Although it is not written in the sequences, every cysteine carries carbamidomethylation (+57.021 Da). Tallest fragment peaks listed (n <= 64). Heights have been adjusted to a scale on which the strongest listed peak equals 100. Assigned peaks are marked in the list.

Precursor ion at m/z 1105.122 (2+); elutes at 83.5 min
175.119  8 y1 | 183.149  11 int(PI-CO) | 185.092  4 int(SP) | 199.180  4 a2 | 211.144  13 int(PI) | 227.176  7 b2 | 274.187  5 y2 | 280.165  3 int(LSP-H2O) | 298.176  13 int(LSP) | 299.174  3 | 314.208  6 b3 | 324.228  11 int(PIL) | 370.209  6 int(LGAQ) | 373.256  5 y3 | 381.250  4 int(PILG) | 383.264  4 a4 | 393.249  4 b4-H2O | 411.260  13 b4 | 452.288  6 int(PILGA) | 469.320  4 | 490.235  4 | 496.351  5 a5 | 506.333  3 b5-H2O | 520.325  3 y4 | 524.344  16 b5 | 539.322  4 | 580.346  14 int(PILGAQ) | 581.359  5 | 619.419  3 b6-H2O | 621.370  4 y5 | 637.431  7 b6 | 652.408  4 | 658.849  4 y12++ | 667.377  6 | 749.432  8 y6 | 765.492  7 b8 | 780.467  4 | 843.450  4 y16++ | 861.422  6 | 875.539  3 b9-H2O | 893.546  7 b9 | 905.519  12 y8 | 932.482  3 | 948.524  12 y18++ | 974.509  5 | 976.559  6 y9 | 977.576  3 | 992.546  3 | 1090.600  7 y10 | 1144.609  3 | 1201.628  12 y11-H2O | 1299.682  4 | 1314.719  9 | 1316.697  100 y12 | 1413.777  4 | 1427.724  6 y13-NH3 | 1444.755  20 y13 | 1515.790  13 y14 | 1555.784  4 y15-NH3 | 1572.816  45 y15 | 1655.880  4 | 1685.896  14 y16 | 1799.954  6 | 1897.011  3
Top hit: LLSPILGAQPENAGVQTFVVR (confidence 99%)
Chemical formula: C100H165N27O29 | Theoretical neutral mass: 2208.2267 Da | Share of listed intensity explained: 84% | Backbone bonds with an ion: 17 of 20 | Protein match: Rieske domain-containing protein (Esi_0201_0029, D8LI27) | Residues: 136-156

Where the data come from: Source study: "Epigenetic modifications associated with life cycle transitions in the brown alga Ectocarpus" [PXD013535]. This sample is of Ectocarpus siliculosus origin. Experimental condition: strain: Ec32; material: histones from isolated nuclei; extract: acid-extracted histones, SDS-PAGE gel band, protease digest. Peptides were produced with trypsin as the protease. The instrument was Q Exactive HF-X, and the fragmentation method was HCD.